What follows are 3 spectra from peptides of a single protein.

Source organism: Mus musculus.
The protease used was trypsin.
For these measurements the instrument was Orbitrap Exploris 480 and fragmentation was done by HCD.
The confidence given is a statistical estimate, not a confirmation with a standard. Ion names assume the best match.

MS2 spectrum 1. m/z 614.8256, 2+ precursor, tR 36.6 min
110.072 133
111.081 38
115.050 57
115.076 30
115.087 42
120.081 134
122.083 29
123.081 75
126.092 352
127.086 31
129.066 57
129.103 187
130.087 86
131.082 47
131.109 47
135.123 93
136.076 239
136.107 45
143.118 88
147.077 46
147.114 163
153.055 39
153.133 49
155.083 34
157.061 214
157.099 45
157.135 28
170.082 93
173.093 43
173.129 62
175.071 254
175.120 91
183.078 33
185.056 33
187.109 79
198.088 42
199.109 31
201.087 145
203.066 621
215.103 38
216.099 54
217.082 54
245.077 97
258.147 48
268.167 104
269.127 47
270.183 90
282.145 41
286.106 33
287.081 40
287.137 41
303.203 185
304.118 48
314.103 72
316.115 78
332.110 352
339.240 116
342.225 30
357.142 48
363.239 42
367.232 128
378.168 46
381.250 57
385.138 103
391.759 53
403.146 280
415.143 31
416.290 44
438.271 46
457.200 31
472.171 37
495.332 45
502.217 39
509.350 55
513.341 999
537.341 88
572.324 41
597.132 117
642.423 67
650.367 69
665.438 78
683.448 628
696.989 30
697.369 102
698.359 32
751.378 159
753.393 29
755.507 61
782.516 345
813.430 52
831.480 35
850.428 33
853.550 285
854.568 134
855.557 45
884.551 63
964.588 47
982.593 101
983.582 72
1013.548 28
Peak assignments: 147.114 is y1+ +K, 303.203 is y3+ +GV, 416.290 is y4+ +L, 513.341 is y5+ +P, 203.066 is b2+ +SD, 332.110 is b3+ +E, 403.146 is b4+ +A, 502.217 is b5+ +V, 129.103 is y1-H2O+, 130.087 is y1-NH3+, 185.056 is b2-H2O+, 314.103 is b3-H2O+, 385.138 is b4-H2O+, 175.071 is a2+, 304.118 is a3+, 268.167 is int PLG, 270.183 is int LGV, 316.115 is int DEA, 367.232 is int PLGV
Peptide matches:
- SDEAVK(+86.00)PLGVK [very strong]

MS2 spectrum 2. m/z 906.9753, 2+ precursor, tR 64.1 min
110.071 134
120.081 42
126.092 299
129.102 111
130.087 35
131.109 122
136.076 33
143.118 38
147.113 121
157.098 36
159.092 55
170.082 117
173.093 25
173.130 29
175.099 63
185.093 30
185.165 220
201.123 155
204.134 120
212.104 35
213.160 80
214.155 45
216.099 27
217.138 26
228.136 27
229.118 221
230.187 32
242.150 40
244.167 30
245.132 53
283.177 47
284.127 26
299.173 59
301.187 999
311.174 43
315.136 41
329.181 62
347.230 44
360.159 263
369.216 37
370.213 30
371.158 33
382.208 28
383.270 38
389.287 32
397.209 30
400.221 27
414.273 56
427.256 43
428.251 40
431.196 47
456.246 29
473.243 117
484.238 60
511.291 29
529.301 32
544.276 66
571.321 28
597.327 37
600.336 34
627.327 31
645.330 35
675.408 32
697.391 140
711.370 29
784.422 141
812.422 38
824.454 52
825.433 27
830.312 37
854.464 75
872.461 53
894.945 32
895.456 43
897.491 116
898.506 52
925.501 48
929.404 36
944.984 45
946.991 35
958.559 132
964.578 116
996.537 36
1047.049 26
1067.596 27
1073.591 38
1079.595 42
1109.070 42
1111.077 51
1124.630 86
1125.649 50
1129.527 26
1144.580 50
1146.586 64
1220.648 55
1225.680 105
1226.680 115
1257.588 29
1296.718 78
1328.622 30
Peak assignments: 147.113 is y1+ +K, 204.134 is y2+ +G, 301.187 is y3+ +P, 414.273 is y4+ +I, 600.336 is y6+ +DA, 697.391 is y7+ +P, 784.422 is y8+ +S, 229.118 is b2+ +DI, 360.159 is b3+ +M, 473.243 is b4+ +L, 544.276 is b5+ +A, 645.330 is b6+ +T, 129.102 is y1-H2O+, 130.087 is y1-NH3+, 283.177 is y3-H2O+, 201.123 is a2+, 284.127 is int PDA, 371.158 is int SPDA, 397.209 is int PDAI
Peptide matches:
- DIMLATGK(+86.00)LSPDAIPGK [very strong]

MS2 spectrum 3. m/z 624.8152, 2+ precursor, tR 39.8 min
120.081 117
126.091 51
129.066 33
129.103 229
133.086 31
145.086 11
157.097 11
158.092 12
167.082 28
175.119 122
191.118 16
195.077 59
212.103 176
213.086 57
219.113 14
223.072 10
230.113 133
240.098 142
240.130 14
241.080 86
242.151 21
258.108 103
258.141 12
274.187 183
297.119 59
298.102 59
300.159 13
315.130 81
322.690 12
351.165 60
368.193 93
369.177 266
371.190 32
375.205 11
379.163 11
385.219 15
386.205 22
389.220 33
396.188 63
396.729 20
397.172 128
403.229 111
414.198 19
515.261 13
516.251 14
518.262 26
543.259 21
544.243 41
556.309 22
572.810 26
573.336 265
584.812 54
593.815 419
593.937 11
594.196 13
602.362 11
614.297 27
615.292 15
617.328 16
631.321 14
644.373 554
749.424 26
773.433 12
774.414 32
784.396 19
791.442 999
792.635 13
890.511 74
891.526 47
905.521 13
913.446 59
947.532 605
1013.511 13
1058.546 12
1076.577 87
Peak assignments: 175.119 is y1+ +R, 274.187 is y2+ +V, 403.229 is y3+ +E, 617.328 is y4+ +K(+86.00), 258.108 is b2+ +QE, 315.130 is b3+ +G, 414.198 is b4+ +V, 158.092 is y1-NH3+, 385.219 is y3-H2O+, 386.205 is y3-NH3+, 240.098 is b2-H2O+, 241.080 is b2-NH3+, 297.119 is b3-H2O+, 298.102 is b3-NH3+, 396.188 is b4-H2O+, 397.172 is b4-NH3+, 543.259 is b5-H2O+, 544.243 is b5-NH3+, 614.297 is b6-H2O+, 230.113 is a2+, 375.205 is int GVFA, 120.081 is F immonium
Peptide matches:
- QEGVFAK(+86.00)EVR [very strong]

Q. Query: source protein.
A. Fatty acid synthase (Fasn, P19096).